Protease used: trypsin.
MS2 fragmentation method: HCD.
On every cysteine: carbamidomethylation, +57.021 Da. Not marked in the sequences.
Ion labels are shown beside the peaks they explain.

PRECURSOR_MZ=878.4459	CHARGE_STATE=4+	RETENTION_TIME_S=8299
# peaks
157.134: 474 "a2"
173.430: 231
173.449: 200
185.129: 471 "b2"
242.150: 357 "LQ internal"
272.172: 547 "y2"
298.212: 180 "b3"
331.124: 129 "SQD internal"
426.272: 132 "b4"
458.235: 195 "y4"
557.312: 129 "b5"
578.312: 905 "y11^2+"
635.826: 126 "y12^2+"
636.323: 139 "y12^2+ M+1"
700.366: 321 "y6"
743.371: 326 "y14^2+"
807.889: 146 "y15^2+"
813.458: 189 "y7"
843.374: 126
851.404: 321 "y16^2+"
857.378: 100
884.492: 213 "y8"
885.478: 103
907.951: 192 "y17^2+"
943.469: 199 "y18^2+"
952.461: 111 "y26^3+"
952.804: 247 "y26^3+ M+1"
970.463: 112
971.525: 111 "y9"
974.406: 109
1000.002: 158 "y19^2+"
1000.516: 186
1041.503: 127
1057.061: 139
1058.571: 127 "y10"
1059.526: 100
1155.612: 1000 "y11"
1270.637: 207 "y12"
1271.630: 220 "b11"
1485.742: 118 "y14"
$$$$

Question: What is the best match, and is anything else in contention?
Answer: ALLQMVFDESHQILALSESQDPSSALNKGEPR
Posterior probability: 99%

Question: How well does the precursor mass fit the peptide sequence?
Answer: With a calculated m/z of 878.4438, the error comes to +2.4 ppm.

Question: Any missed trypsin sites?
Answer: Total missed: 1 (after K28).

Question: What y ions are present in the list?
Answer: y2, y4, y6, y7, y8, y9, y10, y11, y12, y14, y15, y16, y17, y18, y19 and y26.